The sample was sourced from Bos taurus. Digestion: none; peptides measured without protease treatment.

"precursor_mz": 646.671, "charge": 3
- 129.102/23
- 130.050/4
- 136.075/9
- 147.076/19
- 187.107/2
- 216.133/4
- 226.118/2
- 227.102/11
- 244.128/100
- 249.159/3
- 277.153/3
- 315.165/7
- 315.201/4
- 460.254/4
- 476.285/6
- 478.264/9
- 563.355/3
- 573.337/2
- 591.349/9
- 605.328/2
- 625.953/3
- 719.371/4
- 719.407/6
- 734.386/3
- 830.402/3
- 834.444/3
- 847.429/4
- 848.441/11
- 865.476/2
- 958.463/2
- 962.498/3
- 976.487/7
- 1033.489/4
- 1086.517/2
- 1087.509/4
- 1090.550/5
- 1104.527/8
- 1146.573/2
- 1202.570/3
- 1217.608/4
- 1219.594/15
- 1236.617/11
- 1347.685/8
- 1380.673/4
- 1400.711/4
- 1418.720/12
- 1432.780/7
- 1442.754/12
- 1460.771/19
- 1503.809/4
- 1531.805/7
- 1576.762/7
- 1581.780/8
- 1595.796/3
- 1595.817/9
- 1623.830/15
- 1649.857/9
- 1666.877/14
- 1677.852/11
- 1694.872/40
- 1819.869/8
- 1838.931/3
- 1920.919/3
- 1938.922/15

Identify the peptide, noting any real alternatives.
VSKYIQEQNEKIYAPQ (0.99)

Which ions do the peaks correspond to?
y(1)-NH3 (130.05), imm. Y (136.08), y(1) (147.08), b(2) (187.11), int(SK) (216.13), y(2)-H2O (226.12), y(2)-NH3 (227.10), y(2) (244.13), int(YI-CO) (249.16), int(YI) (277.15), y(3) (315.17), b(3) (315.20), b(4)-H2O (460.25), int(KIYA) (476.29), b(4) (478.26), a(5) (563.36), b(5)-H2O (573.34), b(5) (591.35), b(6) (719.41), b(7) (848.44), y(8) (962.50), b(9) (1090.55), b(10)-NH3 (1202.57), b(10) (1219.59), b(11) (1347.69), a(12) (1432.78), b(12)-H2O (1442.75), b(12) (1460.77), b(13) (1623.83), a(14) (1666.88), b(14)-NH3 (1677.85), b(14) (1694.87), y(15) (1838.93)

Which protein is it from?
Golgin subfamily A member 7 (GOLGA7, Q5EA55), residues 93 to 108.

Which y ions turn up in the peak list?
y1, y2, y3, y8 and y15.